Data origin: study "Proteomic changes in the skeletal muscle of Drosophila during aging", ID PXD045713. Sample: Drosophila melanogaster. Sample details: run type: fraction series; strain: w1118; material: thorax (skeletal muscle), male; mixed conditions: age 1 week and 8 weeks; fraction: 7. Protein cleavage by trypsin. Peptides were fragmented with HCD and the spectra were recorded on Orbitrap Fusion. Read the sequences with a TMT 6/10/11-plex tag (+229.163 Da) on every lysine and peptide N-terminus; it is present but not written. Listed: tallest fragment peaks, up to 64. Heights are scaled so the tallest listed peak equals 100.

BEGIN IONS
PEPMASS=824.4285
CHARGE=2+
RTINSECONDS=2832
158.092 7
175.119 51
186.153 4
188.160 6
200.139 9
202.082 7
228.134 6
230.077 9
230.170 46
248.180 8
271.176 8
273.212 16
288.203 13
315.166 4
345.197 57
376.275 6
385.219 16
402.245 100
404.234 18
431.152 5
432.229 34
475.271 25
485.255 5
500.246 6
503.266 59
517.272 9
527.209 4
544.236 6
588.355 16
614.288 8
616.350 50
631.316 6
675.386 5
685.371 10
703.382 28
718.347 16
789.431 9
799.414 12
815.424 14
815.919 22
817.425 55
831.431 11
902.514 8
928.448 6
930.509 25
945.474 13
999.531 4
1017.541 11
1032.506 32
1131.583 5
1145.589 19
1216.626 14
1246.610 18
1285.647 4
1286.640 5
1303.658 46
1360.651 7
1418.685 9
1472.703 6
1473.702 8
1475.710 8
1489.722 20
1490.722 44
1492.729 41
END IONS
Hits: {"DSALSNLSNDNIR": "99%"}
PTMs: only the fixed ones
Theoretical neutral mass: 1646.8427 Da
Precursor mass error: -0.1 ppm
Bonds covered: 12 of 12
Measured neutral mass: 1646.842 Da
Labelled peaks: y1+ = 175.119; y2+ = 288.203; y3+ = 402.245; y4+ = 517.272; y5+ = 631.316; y6+ = 718.347; y7+ = 831.431; y8+ = 945.474; y9+ = 1032.506; y10+ = 1145.589; y11+ = 1216.626; y12+ = 1303.658; b1+ = 345.197; b2+ = 432.229; b3+ = 503.266; b4+ = 616.350; b5+ = 703.382; b6+ = 817.425; b7+ = 930.509; b8+ = 1017.541; b9+ = 1131.583; b10+ = 1246.610; b11+ = 1360.651; y1-NH3+ = 158.092; y2-NH3+ = 271.176; y3-NH3+ = 385.219; y4-NH3+ = 500.246; y5-NH3+ = 614.288; y8-NH3+ = 928.448; y12-H2O+ = 1285.647; y12-NH3+ = 1286.640; b3-H2O+ = 485.255; b5-H2O+ = 685.371; b6-H2O+ = 799.414; b8-H2O+ = 999.531; a2+ = 404.234; a3+ = 475.271; a4+ = 588.355; a5+ = 675.386; a6+ = 789.431; a7+ = 902.514; precursor-H2O++ = 815.424; precursor-NH3++ = 815.919; int. NL-CO = 200.139; int. SN = 202.082; int. NL = 228.134; int. ND = 230.077; int. LSN = 315.166; int. SNDN = 431.152; tag ion = 230.170